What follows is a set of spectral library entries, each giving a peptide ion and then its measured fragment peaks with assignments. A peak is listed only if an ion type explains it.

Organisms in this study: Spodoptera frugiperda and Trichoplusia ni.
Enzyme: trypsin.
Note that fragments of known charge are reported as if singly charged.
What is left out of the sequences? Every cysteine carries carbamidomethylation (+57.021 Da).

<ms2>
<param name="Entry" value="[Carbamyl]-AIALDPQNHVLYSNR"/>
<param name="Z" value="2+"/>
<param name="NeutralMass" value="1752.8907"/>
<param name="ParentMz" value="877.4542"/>
<mz_values>157.13 175.12 185.13 200.14 226.12 228.13 299.17 300.16 340.16 376.19 412.26 413.24 477.22 501.76 539.26 557.27 576.29 605.31 652.34 689.37 728.36 751.41 868.94 888.47 1002.51 1130.57 1209.61 1210.60 1227.62 1342.65 1455.74 1526.78 1639.85 1753.90</mz_values>
<intensity_values>0.02 0.01 0.04 0.02 0.02 0.18 0.17 0.02 0.02 0.04 0.01 0.02 0.02 0.01 0.07 0.01 0.02 0.01 0.11 0.02 0.01 0.07 0.02 0.08 0.11 0.03 0.01 0.12 1.00 0.24 0.05 0.11 0.03 0.06</intensity_values>
<ann>"internal IA-CO" "y1" "internal IA" "a2" "internal PQ" "b2" "b3" "internal ALD" "internal PQN" "y3" "b4" "internal IALD" "internal PQNH" "y8++" "y4" "y9-NH3++" "internal PQNHV" "y10-H2O++" "y5" "internal PQNHVL" "y12++" "y6" "precursor-NH3++" "y7" "y8" "y9" "y10-H2O" "y10-NH3" "y10" "y11" "y12" "y13" "y14" "precursor"</ann>
</ms2>
Conf.: 85%

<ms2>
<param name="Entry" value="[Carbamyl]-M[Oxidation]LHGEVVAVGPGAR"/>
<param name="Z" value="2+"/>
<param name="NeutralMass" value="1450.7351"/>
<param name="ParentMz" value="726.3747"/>
<mz_values>175.12 191.05 195.09 223.15 251.15 324.13 383.21 400.23 413.20 440.22 441.20 457.25 556.32 627.36 717.87 825.50 954.53 993.55 1011.56 1148.62</mz_values>
<intensity_values>0.03 0.11 0.02 0.02 0.02 0.02 0.02 0.03 0.03 0.06 0.06 0.18 0.08 0.15 0.05 0.24 0.11 0.02 1.00 0.69</intensity_values>
<ann>"y1" "b1" "internal HG" "internal LH-CO" "internal LH" "internal HGE" "y4-NH3" "y4" "b7++" "y5-NH3" "b3" "y5" "y6" "y7" "precursor-NH3++" "y9" "y10" "y11-H2O" "y11" "y12"</ann>
</ms2>
Conf.: 90%